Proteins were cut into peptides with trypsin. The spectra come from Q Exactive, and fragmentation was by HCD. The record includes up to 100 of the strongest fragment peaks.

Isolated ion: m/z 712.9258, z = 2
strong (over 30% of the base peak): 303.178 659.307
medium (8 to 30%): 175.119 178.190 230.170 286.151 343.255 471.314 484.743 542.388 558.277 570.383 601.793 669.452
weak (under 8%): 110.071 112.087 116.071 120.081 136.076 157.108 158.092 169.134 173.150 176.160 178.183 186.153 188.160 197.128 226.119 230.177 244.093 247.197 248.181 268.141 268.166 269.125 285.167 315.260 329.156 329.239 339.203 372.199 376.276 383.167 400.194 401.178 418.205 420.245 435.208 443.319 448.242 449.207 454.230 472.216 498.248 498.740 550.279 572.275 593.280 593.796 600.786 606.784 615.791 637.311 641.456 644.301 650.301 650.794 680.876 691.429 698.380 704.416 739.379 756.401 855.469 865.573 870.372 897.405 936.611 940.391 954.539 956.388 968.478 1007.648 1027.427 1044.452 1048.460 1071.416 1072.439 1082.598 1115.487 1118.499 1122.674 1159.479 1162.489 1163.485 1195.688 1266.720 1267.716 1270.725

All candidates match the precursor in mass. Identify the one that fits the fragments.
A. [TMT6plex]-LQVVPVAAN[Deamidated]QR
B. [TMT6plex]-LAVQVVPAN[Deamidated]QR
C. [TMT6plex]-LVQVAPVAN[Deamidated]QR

[TMT6plex]-LQVVPVAAN[Deamidated]QR, listed as A. Count the b and y ions that match: 15 for A, 8 for B and 12 for C.

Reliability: near certain
Identified fragments: Imm-R-NH3 at 112.087, y(1)-H2O at 157.108, y(1)-NH3 at 158.092, VP-CO internal at 169.134, y(1) at 175.119, VP internal at 197.128, whole tag at 230.170, N[Deamidated]Q internal at 244.093, PVA internal at 268.166, y(2)-H2O at 285.167, y(2)-NH3 at 286.151, y(2) at 303.178, a(1) at 315.260, PVAA internal at 339.203, b(1) at 343.255, y(3)-H2O at 400.194, y(3)-NH3 at 401.178, y(3) at 418.205, a(2) at 443.319, PVAAN[Deamidated] internal at 454.230, b(2) at 471.314, y(4)-NH3 at 472.216, a(3) at 542.388, b(3) at 570.383, a(4) at 641.456, b(4) at 669.452, p-NH3 2+ at 704.416, y(7)-NH3 at 739.379, y(7) at 756.401, y(8) at 855.469, b(6) at 865.573, b(7) at 936.611, y(9) at 954.539, b(8) at 1007.648, y(10) at 1082.598, b(9) at 1122.674